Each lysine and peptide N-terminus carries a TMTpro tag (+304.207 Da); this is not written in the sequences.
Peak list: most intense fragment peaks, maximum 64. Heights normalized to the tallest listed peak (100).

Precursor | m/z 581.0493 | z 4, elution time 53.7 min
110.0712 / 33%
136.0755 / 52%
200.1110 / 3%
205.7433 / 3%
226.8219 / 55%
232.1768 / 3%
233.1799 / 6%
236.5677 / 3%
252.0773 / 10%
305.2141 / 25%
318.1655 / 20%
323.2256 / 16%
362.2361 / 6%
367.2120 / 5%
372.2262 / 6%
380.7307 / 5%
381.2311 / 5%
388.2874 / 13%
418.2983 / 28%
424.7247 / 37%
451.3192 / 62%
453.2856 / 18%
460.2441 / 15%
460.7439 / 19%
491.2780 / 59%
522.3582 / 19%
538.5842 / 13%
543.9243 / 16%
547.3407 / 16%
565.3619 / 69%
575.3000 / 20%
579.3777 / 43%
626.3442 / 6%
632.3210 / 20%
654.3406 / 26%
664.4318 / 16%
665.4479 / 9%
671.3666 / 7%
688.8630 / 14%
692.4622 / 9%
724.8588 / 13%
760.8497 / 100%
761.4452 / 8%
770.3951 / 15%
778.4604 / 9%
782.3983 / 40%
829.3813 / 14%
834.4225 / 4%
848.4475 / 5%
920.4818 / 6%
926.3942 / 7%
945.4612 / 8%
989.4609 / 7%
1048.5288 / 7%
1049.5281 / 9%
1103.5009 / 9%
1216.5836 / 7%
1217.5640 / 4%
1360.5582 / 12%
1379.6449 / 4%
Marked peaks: 565.3619 is y2, 451.3192 is y1, 491.2780 is b2, 136.0755 is immonium Y, 782.3983 is b4, 110.0712 is immonium H, 654.3406 is b3, 305.2141 is intact tag, 632.3210 is y8++, 575.3000 is y7++, 460.7439 is y5-H2O++, 664.4318 is y3, 770.3951 is y10++, 829.3813 is b11++, 688.8630 is y9++, 945.4612 is b5, 362.2361 is b1, 920.4818 is y5-H2O, 626.3442 is a3, 834.4225 is y11++
Top hit: GEYQYLNPNDHVNK plus a sodium ion in place of a proton (+21.982 Da), site not determined
Estimated confidence: 90%

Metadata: The proteins had been digested by trypsin. The spectra were recorded on Orbitrap Fusion Lumos.